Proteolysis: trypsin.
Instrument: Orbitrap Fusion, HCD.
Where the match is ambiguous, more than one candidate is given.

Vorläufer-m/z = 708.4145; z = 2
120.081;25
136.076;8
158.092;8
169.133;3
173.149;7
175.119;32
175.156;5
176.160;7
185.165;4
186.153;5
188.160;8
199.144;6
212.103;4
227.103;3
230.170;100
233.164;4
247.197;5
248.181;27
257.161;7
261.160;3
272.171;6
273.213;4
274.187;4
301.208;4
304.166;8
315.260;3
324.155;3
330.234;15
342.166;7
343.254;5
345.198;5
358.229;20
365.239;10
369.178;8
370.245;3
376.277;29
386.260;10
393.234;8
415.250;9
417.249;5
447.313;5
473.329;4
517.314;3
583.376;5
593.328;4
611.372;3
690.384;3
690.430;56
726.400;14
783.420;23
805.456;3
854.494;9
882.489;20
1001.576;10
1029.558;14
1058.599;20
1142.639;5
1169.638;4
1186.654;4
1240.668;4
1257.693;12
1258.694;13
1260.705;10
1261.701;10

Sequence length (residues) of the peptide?
It contains 11 residues.

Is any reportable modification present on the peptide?
Yes. Present: a TMT 6/10/11-plex tag on the N-terminus.

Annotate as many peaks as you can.
175.12  y1
274.19  y2
690.43  y6
805.46  y7
1001.58  y9
1058.60  y10
358.23  b1
415.25  b2
611.37  b4
726.40  b5
783.42  b6
882.49  b7
1029.56  b8
1142.64  b9
158.09  y1-NH3
257.16  y2-NH3
370.25  y3-NH3
517.31  y4-NH3
330.23  a1
583.38  a4
854.49  a7
233.16  int FL-CO
261.16  int FL
304.17  int GVF
369.18  int GPVD
417.25  int GVFL
120.08  imm(F)
230.17  cleaved tag

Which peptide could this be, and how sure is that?
(tmt)-QGPVDGVFLVR
Estimated probability: 99%

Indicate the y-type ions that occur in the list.
y1, y2, y6, y7, y9 and y10.